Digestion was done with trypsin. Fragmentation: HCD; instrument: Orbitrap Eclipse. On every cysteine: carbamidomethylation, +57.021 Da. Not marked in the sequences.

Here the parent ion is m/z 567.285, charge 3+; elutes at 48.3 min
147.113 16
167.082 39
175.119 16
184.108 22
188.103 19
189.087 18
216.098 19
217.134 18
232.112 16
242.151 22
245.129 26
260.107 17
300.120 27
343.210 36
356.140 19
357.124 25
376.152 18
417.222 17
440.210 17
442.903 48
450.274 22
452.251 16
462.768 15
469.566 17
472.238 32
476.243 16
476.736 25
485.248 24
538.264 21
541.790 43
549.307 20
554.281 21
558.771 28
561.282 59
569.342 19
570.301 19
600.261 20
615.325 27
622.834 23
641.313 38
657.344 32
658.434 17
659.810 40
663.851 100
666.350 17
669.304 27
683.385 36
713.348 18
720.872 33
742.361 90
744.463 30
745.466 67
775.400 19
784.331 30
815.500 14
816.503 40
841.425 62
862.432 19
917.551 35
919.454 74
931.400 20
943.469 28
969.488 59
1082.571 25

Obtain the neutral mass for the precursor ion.
Computed: 1698.833 Da. Method: (m/z − 1.00728) × 3.

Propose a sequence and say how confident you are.
QMNPFIQVTSHQNR
Posterior probability: 0.99

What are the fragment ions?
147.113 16 unknown
167.082 39 unknown
175.119 16 y1
184.108 22 unknown
188.103 19 unknown
189.087 18 TS internal
216.098 19 unknown
217.134 18 PF-CO internal
232.112 16 a2
242.151 22 IQ internal
245.129 26 PF internal
260.107 17 b2
300.120 27 unknown
343.210 36 unknown
356.140 19 b3-H2O
357.124 25 b3-NH3
376.152 18 unknown
417.222 17 y3
440.210 17 unknown
442.903 48 y11^3+
450.274 22 unknown
452.251 16 unknown
462.768 15 unknown
469.566 17 unknown
472.238 32 unknown
476.243 16 y8-H2O^2+
476.736 25 y8-NH3^2+
485.248 24 y8^2+
538.264 21 unknown
541.790 43 y9^2+
549.307 20 unknown
554.281 21 y4
558.771 28 unknown
561.282 59 prec-H2O^3+
569.342 19 unknown
570.301 19 unknown
600.261 20 b5-H2O
615.325 27 y10^2+
622.834 23 unknown
641.313 38 y5
657.344 32 unknown
658.434 17 unknown
659.810 40 unknown
663.851 100 y11^2+
666.350 17 unknown
669.304 27 unknown
683.385 36 unknown
713.348 18 b6-H2O
720.872 33 y12^2+
742.361 90 y6
744.463 30 unknown
745.466 67 unknown
775.400 19 unknown
784.331 30 unknown
815.500 14 unknown
816.503 40 unknown
841.425 62 y7
862.432 19 unknown
917.551 35 unknown
919.454 74 unknown
931.400 20 unknown
943.469 28 unknown
969.488 59 y8
1082.571 25 y9